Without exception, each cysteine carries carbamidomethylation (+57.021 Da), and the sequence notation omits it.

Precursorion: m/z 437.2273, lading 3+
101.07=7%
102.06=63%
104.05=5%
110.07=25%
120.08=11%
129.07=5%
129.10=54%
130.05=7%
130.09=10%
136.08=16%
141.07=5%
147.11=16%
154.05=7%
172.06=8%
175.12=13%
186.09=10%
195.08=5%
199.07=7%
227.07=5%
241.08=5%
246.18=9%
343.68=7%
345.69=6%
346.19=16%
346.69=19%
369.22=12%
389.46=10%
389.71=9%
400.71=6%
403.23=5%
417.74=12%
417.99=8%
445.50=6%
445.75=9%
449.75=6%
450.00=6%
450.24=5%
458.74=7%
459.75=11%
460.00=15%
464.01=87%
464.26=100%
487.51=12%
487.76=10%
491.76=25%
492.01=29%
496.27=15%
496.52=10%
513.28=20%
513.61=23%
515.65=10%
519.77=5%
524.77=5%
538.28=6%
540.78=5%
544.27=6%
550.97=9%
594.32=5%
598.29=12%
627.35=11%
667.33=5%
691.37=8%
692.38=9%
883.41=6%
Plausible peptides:
1. ANKISEEEYVK - fairly confident, 90%
Modified residues: none
Monoisotopic mass: 1308.6561 Da
Error: +3.0 ppm
Bond coverage: 6 of 10
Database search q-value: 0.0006
Residues the ladder does not order: A1-N2, K3-I4, S5-E6, E8-Y9
What each peak is: y1 147.11 | y2 246.18 | y4 538.28 | y5 667.33 | y7 883.41 | b2 186.09 | y1-H2O 129.10 | y1-NH3 130.09 | imm E 102.06 | imm Y 136.08

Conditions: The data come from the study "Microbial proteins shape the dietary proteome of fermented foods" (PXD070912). The sample: material: tempeh; extract: SDS lysate, S-Trap tryptic peptides. Proteins were cut into peptides with trypsin. Mass spectrometer: Orbitrap Exploris 480. Fragmentation method: HCD.